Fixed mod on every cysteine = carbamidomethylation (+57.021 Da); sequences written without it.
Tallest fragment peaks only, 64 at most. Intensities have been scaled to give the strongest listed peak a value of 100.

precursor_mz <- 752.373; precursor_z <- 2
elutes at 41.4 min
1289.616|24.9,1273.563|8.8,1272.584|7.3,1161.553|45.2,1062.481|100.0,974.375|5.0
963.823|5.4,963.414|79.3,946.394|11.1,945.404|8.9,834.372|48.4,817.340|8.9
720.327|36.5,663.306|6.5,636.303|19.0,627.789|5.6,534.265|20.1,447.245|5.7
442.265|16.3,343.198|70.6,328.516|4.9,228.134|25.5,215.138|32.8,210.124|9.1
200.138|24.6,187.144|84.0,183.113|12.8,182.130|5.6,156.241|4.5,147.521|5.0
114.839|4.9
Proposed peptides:
1) TIQVVENGESSQGR	high, 99%
PTMs: none
Chemical formula: C60H102N20O25
Share of listed intensity explained: 89%
Bonds covered: 8 of 13
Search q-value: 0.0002
From protein: Uromodulin (UMOD, P07911)
Position in protein: 534-547
Protein's organism: Homo sapiens
Neutral mass: 1502.731 Da
Order not shown by the fragments: T1-I2, S10-R14
Peak assignments: a2 187.144; int QV-CO 200.138; b2 215.138; int QV 228.134; b3 343.198; b4 442.265; y5 534.265; y12-H2O²⁺ 636.303; y6 663.306; y7 720.327; y8-NH3 817.340; y8 834.372; y9-H2O 945.404; y9-NH3 946.394; y9 963.414; y10 1062.481; y11 1161.553; y12 1289.616

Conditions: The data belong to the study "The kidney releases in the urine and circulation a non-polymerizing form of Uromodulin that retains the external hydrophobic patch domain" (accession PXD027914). Taxon: Homo sapiens. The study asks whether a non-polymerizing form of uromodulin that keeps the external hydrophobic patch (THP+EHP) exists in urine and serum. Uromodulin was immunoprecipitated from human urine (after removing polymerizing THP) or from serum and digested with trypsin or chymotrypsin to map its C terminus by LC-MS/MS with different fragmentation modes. Experimental condition: material: urine; method: Orbitrap Exploris 480, FAIMS 3 compensation voltages, 180 min gradient. Protein digestion was performed with trypsin. For these spectra the fragmentation method was HCD.